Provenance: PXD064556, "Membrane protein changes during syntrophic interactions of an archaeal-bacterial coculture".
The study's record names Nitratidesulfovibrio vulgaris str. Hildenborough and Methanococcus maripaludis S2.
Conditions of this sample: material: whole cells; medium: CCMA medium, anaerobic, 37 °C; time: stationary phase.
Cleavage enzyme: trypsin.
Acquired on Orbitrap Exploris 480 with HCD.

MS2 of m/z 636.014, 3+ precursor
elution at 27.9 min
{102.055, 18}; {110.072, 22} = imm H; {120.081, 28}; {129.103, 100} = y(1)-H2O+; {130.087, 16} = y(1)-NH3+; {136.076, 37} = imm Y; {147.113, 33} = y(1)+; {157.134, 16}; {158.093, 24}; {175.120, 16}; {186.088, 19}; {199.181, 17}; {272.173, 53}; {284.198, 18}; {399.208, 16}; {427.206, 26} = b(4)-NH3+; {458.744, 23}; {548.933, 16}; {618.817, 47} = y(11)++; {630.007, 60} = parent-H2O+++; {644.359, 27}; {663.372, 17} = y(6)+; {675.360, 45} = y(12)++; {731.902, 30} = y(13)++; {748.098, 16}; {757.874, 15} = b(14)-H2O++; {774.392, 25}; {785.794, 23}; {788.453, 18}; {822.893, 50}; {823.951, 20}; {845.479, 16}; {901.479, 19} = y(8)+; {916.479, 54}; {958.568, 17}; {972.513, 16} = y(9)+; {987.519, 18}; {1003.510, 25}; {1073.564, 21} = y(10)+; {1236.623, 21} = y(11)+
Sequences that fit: {"QMALLIYTATHSSDVKK": 0.99}
PTMs: none
Monoisotopic mass: 1905.0030 Da
Backbone bonds with an ion: 8 of 16
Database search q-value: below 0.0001
From protein: Small ribosomal subunit protein bS18 (rpsR, Q72DH2)
Protein positions: 67-83
Organism: Nitratidesulfovibrio vulgaris
Neutral mass: 1905.020 Da
Stretches of unproven order: Q1-L4, T10-H11, S12-K16